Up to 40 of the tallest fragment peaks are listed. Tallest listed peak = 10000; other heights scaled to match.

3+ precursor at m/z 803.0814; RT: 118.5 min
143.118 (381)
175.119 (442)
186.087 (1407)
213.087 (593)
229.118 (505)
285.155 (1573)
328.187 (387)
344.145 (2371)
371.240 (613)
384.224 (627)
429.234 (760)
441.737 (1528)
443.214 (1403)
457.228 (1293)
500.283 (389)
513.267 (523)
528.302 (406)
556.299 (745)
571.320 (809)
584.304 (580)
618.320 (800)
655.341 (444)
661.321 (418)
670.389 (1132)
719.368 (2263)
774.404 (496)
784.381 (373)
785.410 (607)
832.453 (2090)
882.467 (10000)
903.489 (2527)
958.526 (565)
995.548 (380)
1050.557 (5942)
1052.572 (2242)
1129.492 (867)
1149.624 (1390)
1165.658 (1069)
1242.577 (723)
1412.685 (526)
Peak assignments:
y1 +R	175.119
y3 +PV	371.240
y4 +E	500.283
y5 +A	571.320
y6 +V	670.389
y7 +D	785.410
y8 +P	882.467
y8^2	441.737
y9 +I	995.548
y10 +G	1052.572
y11 +L	1165.658
b2 +AN	186.087
b3 +V	285.155
b4 +V	384.224
b5 +E	513.267
b6 +A	584.304
b7 +A	655.341
b8 +E	784.381
b11 +QC[+57.0215]G	1129.492
b12 +I	1242.577
b14 +LG	1412.685
int. PD	213.087
int. VVE	328.187
Leading candidate: ANVVEAAEQC[+57.0215]GILGIPDVAEPVR (99%)
Intensity explained: 53%
Bonds covered: 18 of 22
Order not shown by the fragments: A1-N2, Q9-G11, P21-V22
Looks chimeric with: IDDLVFAITSDAAVR/2 at m/z 803.43, with b2 229.118, b3 344.145, b4 457.228, b5 556.299, y6 618.320, y7 719.368, b7 774.404, y8 832.453, y9 903.489, y10 1050.557, y11 1149.624

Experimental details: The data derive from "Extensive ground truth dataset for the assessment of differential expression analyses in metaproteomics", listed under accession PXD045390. FASP (pure cultures, matrix 1) or S-Trap (matrices 2, 3) lysis and tryptic digestion, C18 desalting; peptides mixed at defined ratios; 1 µg on 75 cm C18 nanoLC, 140 min gradient, Orbitrap Exploris 480 DDA top15. enzyme=trypsin. Which instrument and fragmentation? Orbitrap Exploris 480 and HCD.